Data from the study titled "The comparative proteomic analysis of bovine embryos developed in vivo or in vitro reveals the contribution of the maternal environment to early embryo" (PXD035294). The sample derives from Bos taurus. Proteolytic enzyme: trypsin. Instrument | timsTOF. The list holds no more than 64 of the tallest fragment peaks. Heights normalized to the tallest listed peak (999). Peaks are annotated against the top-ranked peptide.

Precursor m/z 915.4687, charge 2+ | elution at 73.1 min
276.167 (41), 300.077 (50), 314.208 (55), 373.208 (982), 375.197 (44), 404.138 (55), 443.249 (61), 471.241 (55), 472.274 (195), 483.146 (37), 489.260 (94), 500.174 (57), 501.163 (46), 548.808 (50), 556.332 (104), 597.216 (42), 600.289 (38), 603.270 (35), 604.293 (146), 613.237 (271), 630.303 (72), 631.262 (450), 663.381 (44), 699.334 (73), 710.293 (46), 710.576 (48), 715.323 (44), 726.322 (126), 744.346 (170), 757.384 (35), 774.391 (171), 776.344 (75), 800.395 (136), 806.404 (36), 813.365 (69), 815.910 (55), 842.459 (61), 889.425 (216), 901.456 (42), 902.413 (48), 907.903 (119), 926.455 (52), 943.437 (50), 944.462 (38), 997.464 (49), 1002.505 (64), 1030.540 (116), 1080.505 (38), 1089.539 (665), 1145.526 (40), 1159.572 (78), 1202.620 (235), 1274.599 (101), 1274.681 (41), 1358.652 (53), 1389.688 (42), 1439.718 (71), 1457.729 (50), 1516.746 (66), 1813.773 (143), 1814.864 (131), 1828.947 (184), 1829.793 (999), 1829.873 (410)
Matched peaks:
373.21 → y3 +PEK
472.27 → y4 +V
842.46 → y7 +QEL
1030.54 → y9 +TS
1159.57 → y10 +E
1274.60 → y11 +D
1516.75 → y13 +EL
314.21 → b3 +SLL
443.25 → b4 +E
556.33 → b5 +L
800.40 → b7 +DE
901.46 → b8 +T
1358.65 → b12
1457.73 → b13 +V
806.40 → y14-H2O(2+)
1439.72 → b13-H2O
471.24 → LELD internal
Leading candidate: SLLELDETSQELVPEK
Match probability: 99%
Mods: none | Formula: C79H132N18O31 | Precursor mass error: -4.2 ppm | Intensity explained: 27% | Cleavages seen: 9 of 15 | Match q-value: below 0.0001 | Protein: Discs, large (Drosophila) homolog-associated protein 5 (DLGAP5, Q08DQ9) | Observed mass: 1828.923 Da